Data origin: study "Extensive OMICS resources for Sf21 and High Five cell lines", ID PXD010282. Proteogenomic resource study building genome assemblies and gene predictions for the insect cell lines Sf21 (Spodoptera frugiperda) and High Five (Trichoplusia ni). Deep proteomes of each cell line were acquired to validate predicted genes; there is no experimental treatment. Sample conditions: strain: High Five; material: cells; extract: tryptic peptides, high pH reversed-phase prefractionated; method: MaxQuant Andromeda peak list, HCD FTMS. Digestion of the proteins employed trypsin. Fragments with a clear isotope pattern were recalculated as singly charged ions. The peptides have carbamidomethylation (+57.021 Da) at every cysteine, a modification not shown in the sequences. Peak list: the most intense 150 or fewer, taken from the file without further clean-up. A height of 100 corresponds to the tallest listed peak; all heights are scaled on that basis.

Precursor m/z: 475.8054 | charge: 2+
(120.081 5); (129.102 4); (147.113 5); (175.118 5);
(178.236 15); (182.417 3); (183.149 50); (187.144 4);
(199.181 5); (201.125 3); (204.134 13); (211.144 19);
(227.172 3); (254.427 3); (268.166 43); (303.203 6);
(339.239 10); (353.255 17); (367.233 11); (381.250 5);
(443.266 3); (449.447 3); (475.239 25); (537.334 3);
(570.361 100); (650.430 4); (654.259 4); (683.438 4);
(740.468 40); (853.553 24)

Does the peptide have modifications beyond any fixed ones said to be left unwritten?
Negative.

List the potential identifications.
PLGIPGLVGK
Assignment confidence: 0.99

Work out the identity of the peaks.
129.102: y1-H2O
147.113: y1
183.149: a2
204.134: y2
211.144: b2
268.166: b3
303.203: y3
353.255: a4
367.233: int. PGLV
381.250: b4
570.361: y6
740.468: y8
853.553: y9

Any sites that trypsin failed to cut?
Zero missed sites.

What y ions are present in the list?
y1, y2, y3, y6, y8 and y9.

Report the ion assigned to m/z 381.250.
The peak at m/z 381.250 is b4: the first 4 residues (PLGI), charge 1+.